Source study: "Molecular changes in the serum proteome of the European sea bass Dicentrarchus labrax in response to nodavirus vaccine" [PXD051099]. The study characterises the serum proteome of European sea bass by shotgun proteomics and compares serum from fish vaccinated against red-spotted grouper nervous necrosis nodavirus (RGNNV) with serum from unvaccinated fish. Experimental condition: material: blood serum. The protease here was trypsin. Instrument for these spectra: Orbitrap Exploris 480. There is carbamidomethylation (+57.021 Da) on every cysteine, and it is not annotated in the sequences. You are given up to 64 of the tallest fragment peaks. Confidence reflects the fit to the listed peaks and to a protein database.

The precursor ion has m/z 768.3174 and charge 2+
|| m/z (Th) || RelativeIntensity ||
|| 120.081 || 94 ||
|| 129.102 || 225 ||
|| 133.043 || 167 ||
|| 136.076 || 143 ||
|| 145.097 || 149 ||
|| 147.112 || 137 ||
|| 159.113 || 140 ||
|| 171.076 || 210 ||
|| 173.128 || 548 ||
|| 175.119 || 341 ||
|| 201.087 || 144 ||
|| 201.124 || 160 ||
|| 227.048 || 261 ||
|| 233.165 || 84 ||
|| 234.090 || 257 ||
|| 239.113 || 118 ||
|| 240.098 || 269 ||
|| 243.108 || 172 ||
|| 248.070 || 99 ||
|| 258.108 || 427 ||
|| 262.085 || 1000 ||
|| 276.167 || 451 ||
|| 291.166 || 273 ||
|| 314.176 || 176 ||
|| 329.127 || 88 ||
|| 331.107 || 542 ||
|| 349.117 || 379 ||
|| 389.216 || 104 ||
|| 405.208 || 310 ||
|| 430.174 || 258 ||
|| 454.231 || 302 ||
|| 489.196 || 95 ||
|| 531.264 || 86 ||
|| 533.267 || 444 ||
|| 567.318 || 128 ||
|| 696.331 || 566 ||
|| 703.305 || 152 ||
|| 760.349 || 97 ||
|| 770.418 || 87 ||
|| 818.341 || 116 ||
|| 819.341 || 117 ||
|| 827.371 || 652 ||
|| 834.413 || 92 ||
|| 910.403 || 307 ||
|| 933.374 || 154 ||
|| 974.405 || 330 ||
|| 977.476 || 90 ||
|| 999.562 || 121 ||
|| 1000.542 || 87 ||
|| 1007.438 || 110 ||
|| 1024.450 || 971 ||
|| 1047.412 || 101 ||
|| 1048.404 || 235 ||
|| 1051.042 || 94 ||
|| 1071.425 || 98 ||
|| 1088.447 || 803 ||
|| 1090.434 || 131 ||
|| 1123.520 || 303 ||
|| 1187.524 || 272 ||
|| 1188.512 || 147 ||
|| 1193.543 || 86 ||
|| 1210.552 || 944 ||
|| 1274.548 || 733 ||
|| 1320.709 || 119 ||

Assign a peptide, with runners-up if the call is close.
{"TCSVNM[Oxidation]MYQETR": 0.98}

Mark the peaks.
immonium C(cam) (133.04), immonium Y (136.08), y1 (175.12), a2 (234.09), internal-QE-H2O (240.10), internal-CS (248.07), internal-QE (258.11), b2 (262.09), y2 (276.17), b3-H2O (331.11), b3 (349.12), y3 (405.21), b4-H2O (430.17), y4 (533.27), y5 (696.33), y6 (827.37), y7-CH4SO (910.40), y7 (974.41), y8-CH4SO (1024.45), y8-NH3 (1071.43), y8 (1088.45), y9-CH4SO (1123.52), y9 (1187.52), y10-CH4SO (1210.55), y10 (1274.55)

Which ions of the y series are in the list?
y1, y2, y3, y4, y5, y6, y7, y8, y9 and y10.